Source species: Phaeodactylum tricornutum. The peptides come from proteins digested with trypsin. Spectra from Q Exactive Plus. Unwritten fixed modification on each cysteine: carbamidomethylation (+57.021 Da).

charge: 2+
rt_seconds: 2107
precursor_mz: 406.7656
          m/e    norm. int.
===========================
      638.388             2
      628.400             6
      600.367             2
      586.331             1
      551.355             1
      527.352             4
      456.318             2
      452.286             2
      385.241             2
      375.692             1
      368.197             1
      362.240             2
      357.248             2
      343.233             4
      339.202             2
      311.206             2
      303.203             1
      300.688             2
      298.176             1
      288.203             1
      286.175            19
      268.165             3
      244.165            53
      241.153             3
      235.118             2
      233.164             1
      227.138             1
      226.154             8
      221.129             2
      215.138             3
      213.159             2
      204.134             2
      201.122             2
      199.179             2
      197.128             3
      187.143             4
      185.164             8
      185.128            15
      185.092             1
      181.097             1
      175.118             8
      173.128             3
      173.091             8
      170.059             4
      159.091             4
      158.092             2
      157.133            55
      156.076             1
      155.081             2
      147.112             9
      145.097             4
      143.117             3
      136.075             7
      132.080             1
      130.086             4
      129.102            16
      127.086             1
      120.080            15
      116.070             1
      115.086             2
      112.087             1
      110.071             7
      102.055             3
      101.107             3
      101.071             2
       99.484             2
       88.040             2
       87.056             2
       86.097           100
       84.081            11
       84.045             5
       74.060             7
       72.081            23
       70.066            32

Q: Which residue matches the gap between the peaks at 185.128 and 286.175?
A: They sit 101.047 apart, and that matches threonine (T) (residue mass 101.048).

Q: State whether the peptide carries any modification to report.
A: None to report.

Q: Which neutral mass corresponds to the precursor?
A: The neutral mass is 811.517 Da, from (m/z − 1.00728) × 2.

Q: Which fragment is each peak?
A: Imm-P 70.066, Imm-V 72.081, Imm-T 74.060, Imm-K-17 84.081, Imm-L/I 86.097, Imm-K 101.107, y1-18 129.102, y1-17 130.086, internal TA-28 145.097, y1 147.112, internal TA-18 155.081, a2 157.133, internal TA 173.091, b2 185.128, internal LV-28 185.164, internal LT-28 187.143, internal VP 197.128, internal LV 213.159, internal LT 215.138, y2-18 226.154, y2-17 227.138, y2 244.165, b3-18 268.165, b3 286.175, b4-18 339.202, y3 343.233, y7-18^2+ 362.240, internal TALV 385.241, b5-18 452.286, y4 456.318, y5 527.352, b6-18 551.355, y6 628.400

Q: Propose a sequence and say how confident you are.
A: ALTALVPK
Confidence in the match: 0.99
Runners-up: none close

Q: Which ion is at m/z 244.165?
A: The annotation at m/z 244.165 is y2, which stands for the last 2 residues (PK), charge 1+.